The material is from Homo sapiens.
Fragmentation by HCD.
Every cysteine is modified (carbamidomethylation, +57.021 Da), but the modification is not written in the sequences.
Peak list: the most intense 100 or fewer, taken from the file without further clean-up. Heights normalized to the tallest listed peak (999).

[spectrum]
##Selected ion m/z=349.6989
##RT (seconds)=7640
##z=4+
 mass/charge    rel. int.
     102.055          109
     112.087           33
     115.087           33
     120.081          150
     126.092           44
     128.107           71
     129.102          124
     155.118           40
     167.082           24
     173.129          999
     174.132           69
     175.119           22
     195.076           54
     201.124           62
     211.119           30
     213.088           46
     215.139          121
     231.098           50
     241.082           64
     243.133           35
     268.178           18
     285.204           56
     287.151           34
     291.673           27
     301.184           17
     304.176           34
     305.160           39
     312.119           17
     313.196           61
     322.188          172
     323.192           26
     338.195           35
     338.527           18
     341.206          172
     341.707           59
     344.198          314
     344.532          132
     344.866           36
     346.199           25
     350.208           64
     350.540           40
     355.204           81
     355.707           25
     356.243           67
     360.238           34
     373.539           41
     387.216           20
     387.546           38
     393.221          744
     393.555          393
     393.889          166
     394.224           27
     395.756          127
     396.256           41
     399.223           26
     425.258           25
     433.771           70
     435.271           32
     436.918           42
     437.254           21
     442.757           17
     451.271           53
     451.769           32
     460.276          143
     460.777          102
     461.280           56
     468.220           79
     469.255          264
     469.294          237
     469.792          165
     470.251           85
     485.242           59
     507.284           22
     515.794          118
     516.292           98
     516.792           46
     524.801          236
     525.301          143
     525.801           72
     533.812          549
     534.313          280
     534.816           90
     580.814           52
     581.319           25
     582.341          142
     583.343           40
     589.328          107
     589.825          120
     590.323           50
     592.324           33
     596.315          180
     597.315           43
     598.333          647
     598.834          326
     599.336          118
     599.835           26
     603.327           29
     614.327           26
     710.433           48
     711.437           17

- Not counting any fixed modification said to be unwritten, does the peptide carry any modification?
  No, none to report.

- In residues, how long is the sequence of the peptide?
  Residues: 11.

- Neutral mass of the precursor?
  1394.766 Da. Working: subtract the proton mass 1.00728 from the m/z, then multiply by 4.

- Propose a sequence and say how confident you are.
  - SLEEARKIFRF: confident

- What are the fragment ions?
  322.19 [y2+] | 469.26 [y3+] | 582.34 [y4+] | 291.67 [y4++] | 710.43 [y5+] | 433.77 [y6++] | 469.29 [y7++] | 313.20 [y7+++] | 533.81 [y8++] | 598.33 [y9++] | 399.22 [y9+++] | 436.92 [y10+++] | 201.12 [b2+] | 304.18 [y2-H2O+] | 305.16 [y2-NH3+] | 425.26 [y6-NH3++] | 524.80 [y8-H2O++] | 589.33 [y9-H2O++] | 589.83 [y9-NH3++] | 173.13 [a2+] | 215.14 [int. LE-CO] | 243.13 [int. LE] | 285.20 [int. RK] | 356.24 [int. ARK] | 102.06 [Imm-E] | 112.09 [Imm-R-NH3] | 120.08 [Imm-F] | 174.13 [a2+ iso1] | 323.19 [y2+ iso1] | 437.25 [y10+++ iso1] | 469.79 [y7++ iso1] | 525.30 [y8-H2O++ iso1] | 525.80 [y8-H2O++ iso2] | 534.31 [y8++ iso1] | 534.82 [y8++ iso2] | 583.34 [y4+ iso1] | 590.32 [y9-NH3++ iso1] | 598.83 [y9++ iso1] | 599.34 [y9++ iso2] | 599.84 [y9++ iso3] | 711.44 [y5+ iso1]

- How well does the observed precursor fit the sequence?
  Compared with the calculated m/z (349.6990), the error amounts to -0.4 ppm.

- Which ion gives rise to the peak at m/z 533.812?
  The peak at m/z 533.812 is the ion y8++, which here means the last 8 residues (EARKIFRF), charge 2+.

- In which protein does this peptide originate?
  Glutathione S-transferase A1 (GSTA1, P08263), residues 212 to 222; number of other genes with the same peptide: 1.

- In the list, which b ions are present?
  b2.